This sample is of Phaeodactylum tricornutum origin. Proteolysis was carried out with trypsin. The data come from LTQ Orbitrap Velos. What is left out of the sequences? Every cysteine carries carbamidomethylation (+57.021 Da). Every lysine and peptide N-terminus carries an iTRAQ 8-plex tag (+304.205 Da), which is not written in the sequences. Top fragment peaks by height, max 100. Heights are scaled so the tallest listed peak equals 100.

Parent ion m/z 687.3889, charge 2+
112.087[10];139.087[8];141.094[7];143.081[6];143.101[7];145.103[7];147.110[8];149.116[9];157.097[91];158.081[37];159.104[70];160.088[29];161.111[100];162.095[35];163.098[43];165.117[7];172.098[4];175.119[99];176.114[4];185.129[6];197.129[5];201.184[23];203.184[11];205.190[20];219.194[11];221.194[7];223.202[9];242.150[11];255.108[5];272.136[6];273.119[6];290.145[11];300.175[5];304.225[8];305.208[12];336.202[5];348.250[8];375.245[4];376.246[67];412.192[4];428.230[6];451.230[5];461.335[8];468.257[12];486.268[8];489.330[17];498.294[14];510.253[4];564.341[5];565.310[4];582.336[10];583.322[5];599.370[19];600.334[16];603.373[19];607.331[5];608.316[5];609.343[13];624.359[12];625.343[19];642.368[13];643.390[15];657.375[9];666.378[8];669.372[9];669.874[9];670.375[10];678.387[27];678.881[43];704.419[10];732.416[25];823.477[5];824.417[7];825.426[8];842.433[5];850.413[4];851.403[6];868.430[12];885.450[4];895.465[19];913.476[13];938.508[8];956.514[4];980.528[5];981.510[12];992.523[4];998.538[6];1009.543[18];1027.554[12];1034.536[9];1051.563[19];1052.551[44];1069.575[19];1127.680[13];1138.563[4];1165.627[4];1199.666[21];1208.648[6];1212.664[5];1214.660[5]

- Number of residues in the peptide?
  Number of residues: 9.

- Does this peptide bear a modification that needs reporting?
  No, none.

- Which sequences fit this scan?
  ALNEPVRDR
Confidence in the match: 98%

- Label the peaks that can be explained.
  112.087 Imm-R-NH3; 175.119 y1; 272.136 y2-H2O; 273.119 y2-NH3; 290.145 y2; 348.250 a1; 376.246 b1; 428.230 y3-H2O; 461.335 a2; 468.257 internal PVRD; 489.330 b2; 600.334 b8 2+; 603.373 b3; 624.359 y5-H2O; 625.343 y5-NH3; 642.368 y5; 678.387 precursor-H2O 2+; 678.881 precursor-NH3 2+; 704.419 a4; 732.416 b4; 868.430 y7-NH3; 885.450 y7; 980.528 y8-H2O; 981.510 y8-NH3; 998.538 y8; 1199.666 b8

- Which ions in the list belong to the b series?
  b1, b2, b3, b4 and b8.